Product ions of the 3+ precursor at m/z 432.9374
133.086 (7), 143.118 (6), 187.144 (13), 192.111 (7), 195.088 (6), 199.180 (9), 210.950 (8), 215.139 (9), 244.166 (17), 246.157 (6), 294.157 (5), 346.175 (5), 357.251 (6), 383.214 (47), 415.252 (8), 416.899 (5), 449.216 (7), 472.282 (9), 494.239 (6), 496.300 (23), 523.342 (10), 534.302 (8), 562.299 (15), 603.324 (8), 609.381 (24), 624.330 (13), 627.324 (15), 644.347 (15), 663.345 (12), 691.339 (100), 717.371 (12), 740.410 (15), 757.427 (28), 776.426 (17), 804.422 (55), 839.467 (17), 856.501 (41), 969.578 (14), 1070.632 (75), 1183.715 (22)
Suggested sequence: LLTIVIESRPR
Posterior probability: 0.99
Mods: none | Chemical formula: C58H105N17O16 | Intensity explained: 35% | Cleavages seen: 6 of 10 | From protein: V-type proton ATPase subunit H (CHLRE_01g027800v5, A8HQ97) | Location: 142-152 | Species: Chlamydomonas reinhardtii | Precursor neutral mass: 1295.790 Da
Marked peaks: 644.35 y5; 757.43 y6; 856.50 y7; 969.58 y8; 1070.63 y9; 1183.72 y10; 627.32 y5-NH3; 740.41 y6-NH3; 839.47 y7-NH3; 199.18 a2
Likely also present: YRELELIHAR, charge 3, m/z 433.91; its peaks: 246.16 y2; 383.21 y3; 449.22 b3; 496.30 y4; 562.30 b4; 609.38 y5; 691.34 b5; 804.42 b6

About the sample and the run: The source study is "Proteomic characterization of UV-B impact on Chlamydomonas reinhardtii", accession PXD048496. Species of origin: Chlamydomonas reinhardtii. Cells disrupted with glass beads; membrane-enriched pellet solubilized in SDS/Laemmli, stacked in NuPAGE gel, in-gel trypsin digestion; nanoLC-MS/MS on a C18 column with 120-min gradient, Q Exactive HF, label-free. Recorded for this sample: material: cells, membrane-enriched pellet; treatment: control (UV-B blocked); time: 16 h; medium: High Salt Medium. Digestion of the proteins employed trypsin. Tandem mass spectra were obtained on Q Exactive HF.